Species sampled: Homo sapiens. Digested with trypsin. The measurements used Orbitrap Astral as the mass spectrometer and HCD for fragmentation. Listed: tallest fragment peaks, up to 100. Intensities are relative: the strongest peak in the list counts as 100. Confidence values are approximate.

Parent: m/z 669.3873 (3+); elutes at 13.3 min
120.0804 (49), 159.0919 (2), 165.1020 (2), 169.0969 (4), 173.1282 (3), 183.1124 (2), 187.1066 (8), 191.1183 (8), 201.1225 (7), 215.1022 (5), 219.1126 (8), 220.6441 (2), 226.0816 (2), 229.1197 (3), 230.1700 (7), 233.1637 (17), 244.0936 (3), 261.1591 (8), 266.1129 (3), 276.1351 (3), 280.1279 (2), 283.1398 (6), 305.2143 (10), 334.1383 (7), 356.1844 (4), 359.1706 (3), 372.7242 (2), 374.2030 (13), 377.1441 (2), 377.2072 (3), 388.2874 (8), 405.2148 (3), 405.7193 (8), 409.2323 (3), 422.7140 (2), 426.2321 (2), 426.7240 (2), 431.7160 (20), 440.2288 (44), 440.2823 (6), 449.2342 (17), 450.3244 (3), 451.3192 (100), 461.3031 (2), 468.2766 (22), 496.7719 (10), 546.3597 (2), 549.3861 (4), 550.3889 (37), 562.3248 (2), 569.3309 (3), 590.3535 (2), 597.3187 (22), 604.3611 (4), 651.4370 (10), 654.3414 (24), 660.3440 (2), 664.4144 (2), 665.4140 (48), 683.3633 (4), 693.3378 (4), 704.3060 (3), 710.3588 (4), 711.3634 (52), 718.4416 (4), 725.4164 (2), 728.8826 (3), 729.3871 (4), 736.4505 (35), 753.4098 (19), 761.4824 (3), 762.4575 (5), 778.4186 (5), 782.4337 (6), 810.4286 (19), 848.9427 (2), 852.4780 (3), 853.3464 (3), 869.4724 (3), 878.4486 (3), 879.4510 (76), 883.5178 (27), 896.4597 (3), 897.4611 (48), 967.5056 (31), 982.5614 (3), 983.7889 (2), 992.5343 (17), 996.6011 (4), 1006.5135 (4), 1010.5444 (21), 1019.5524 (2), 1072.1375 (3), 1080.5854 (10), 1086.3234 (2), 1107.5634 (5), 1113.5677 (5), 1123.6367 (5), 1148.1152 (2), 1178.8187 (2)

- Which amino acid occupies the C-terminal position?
  Lysine (K)

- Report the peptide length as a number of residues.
  It contains 12 residues.

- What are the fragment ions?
  451.32 y1 | 550.39 y2 | 665.41 y3 | 736.45 y4 | 883.52 y5 | 996.60 y6 | 468.28 b1 | 597.32 b2 | 711.36 b3 | 810.43 b4 | 897.46 b5 | 1010.54 b6 | 1123.64 b7 | 718.44 y4-H2O | 590.35 y8-NH3++ | 879.45 b5-H2O | 992.53 b6-H2O | 440.28 a1 | 683.36 a3 | 782.43 a4 | 869.47 a5 | 169.10 internal-VS-H2O | 173.13 internal-SI-CO | 183.11 internal-SI-H2O | 187.11 internal-VS | 191.12 internal-FA-CO | 201.12 internal-SI | 215.10 internal-DV | 219.11 internal-FA | 226.08 internal-EN-H2O | 233.16 internal-LF-CO | 244.09 internal-EN | 261.16 internal-LF | 334.14 internal-FAD | 120.08 F immonium | 305.21 intact tag

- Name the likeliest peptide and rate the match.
  (tmtpro)-YENVSILFADVK(tmtpro)
Conf.: very strong
Could also be: nothing close